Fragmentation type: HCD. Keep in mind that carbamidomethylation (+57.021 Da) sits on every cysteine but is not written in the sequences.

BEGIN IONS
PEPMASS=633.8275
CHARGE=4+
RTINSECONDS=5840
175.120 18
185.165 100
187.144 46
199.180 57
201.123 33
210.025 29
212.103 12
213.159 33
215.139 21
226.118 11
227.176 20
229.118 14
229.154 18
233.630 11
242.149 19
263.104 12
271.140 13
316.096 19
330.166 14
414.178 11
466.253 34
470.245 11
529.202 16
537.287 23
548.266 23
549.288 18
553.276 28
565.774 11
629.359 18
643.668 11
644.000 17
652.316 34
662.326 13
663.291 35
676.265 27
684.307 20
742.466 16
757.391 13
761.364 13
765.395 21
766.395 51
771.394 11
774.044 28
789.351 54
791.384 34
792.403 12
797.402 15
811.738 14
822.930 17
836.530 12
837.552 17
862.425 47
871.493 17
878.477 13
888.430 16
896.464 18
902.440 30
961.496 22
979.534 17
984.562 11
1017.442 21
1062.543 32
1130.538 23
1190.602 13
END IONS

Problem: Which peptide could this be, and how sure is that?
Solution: VLDFEHFLPMLQTVAKN[+0.9840]KDQGT, 0.90; or VLDFEHFLPMLQTVAKNKDQ[+0.9840]GT, 0.05

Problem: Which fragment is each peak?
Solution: {"185.165": "a2", "213.159": "b2", "414.178": "internal FEH", "470.245": "internal PMLQ", "529.202": "internal DFEH", "548.266": "y5", "643.668": "y17^3+", "644.000": "y17^3+ iso1", "663.291": "y6", "757.391": "y14-H2O^2+", "766.395": "y14^2+", "774.044": "y20^3+", "791.384": "y7", "811.738": "y21^3+", "822.930": "y15^2+", "862.425": "y8", "888.430": "b7", "896.464": "y16^2+", "961.496": "y9", "1062.543": "y10", "1190.602": "y11"}

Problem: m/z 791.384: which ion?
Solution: Identity of m/z 791.384: y7 - the last 7 residues (KNKDQGT), charge 1+.

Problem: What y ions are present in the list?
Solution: y5, y6, y7, y8, y9, y10, y11, y14, y15, y16, y17, y20 and y21.

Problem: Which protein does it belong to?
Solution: Myosin light polypeptide 6 (MYL6, P60660), residues 64 to 85.

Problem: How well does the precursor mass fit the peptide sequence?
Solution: With a calculated m/z of 633.8255, the error comes to +3.1 ppm.